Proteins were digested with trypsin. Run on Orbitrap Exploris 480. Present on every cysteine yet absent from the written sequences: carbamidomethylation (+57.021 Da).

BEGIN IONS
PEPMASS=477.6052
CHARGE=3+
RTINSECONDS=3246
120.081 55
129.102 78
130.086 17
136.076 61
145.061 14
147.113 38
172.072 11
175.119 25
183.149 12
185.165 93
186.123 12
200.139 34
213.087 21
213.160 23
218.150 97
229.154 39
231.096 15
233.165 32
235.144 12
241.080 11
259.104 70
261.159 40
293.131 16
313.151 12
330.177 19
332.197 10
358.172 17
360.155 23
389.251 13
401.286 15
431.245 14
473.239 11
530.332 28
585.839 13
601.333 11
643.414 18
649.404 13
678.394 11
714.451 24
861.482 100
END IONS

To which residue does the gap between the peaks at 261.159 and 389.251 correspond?
A residue mass of 128.095, that of lysine (K), matches the observed gap of 128.092.

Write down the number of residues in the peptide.
13 residues in total.

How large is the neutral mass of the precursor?
1429.794 Da, obtained as 3 × (m/z − 1.00728).

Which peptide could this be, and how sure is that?
IVSGNVPDFLKNK
Estimated confidence: 99%

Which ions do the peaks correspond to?
imm(F) 120.081
y1-H2O+ 129.102
y1-NH3+ 130.086
y1+ 147.113
a2+ 185.165
b2+ 213.160
internal-SGN 259.104
y2+ 261.159
internal-VSGN 358.172
internal-PDF 360.155
y3+ 389.251
y7++ 431.245
internal-PDFL 473.239
internal-PDFLK 601.333
y5+ 649.404
y7+ 861.482
Probably co-isolated: EEAEQKAIELLR, 3+, precursor 476.93. Ions: y1+ 175.119, y3+ 401.286, y4+ 530.332, y5+ 643.414, y6+ 714.451